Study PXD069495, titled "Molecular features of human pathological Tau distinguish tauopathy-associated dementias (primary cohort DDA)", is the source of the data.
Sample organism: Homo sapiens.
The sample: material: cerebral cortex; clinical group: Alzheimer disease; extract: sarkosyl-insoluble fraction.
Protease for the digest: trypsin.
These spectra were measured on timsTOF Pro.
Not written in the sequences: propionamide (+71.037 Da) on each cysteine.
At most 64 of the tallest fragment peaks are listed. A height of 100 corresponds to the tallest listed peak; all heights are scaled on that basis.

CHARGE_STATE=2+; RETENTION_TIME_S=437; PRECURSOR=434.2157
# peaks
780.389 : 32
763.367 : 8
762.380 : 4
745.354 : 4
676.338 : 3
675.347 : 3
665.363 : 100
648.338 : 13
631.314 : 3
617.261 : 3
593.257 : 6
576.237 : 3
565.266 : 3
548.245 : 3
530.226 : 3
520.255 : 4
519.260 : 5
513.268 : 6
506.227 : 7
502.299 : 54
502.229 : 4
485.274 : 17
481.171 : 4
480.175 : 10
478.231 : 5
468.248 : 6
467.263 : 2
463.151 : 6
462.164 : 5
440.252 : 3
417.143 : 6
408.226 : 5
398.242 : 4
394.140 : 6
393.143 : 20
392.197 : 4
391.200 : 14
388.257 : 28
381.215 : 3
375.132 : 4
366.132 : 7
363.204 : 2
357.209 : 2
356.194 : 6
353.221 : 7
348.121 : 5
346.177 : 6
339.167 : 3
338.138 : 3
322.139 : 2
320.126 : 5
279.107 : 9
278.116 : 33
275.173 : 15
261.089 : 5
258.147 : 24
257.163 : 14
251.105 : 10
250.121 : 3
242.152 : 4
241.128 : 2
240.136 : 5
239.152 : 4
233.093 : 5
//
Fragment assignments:
  242.152 internal IQ
  250.121 internal YN-CO
  257.163 y(2)-H2O
  258.147 y(2)-NH3
  275.173 y(2)
  278.116 internal YN
  338.138 a(3)
  348.121 b(3)-H2O
  356.194 internal NIQ
  366.132 b(3)
  388.257 y(3)
  391.200 internal YNI
  393.143 internal DYN
  462.164 b(4)-H2O
  463.151 b(4)-NH3
  480.175 b(4)
  485.274 y(4)-NH3
  502.299 y(4)
  506.227 internal DYNI
  519.260 internal YNIQ
  565.266 a(5)
  576.237 b(5)-NH3
  593.257 b(5)
  648.338 y(5)-NH3
  665.363 y(5)
  762.380 y(6)-H2O
  763.367 y(6)-NH3
  780.389 y(6)
Possible peptides: {"SDYNIQK": "very strong, 99%"}
Mods: none
Molecular formula: C37H58N10O14
Calculated mass: 866.4134 Da
Error: +4.0 ppm
Explained intensity: 74%
Bonds covered: 5 of 6
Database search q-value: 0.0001
Observed mass: 866.417 Da
Peptide ends: one end was not made by the enzyme
Order taken from the database: Q6-K7